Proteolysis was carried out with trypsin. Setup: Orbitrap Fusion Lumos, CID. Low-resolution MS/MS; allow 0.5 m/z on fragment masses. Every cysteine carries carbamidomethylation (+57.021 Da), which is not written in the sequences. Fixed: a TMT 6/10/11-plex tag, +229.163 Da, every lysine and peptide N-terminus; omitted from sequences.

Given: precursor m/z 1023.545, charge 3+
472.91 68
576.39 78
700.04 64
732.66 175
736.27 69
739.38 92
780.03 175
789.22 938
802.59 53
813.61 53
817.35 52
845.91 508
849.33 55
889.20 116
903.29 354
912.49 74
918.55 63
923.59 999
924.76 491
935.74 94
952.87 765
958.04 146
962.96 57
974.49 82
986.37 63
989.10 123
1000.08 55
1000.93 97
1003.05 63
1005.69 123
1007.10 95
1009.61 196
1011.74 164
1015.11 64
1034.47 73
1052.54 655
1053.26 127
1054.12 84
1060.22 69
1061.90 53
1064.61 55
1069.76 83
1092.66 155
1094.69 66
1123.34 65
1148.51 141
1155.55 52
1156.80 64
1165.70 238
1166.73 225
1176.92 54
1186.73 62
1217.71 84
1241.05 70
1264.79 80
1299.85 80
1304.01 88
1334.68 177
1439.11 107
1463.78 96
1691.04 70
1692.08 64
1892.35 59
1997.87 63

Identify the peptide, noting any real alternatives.
EVMFLNELEEILDVIEPSEFSK 99%

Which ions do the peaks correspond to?
923.59 y6 | 789.22 b11 2+ | 952.87 b14 2+ | 1052.54 y7 | 845.91 b12 2+ | 924.76 y6 M+1 | 903.29 b13 2+ | 1165.70 y8 | 1334.68 b9 | 732.66 b10 2+ | 780.03 b11-H2O 2+ | 1092.66 b7 | 989.10 y15 2+ | 1463.78 b10 | 739.38 y4 | 1304.01 b20 2+ | 1264.79 y9 | 1241.05 y19 2+ | 1156.80 b18-H2O 2+ | 1000.08 b15-H2O 2+

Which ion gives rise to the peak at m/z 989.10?
That's y15 2+ at m/z 989.10, in other words the last 15 residues (LEEILDVIEPSEFSK), charge 2+.

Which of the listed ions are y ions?
y4, y6, y7, y8, y9, y15 and y19.

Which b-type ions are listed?
b7, b9, b10, b11, b12, b13, b14 and b20.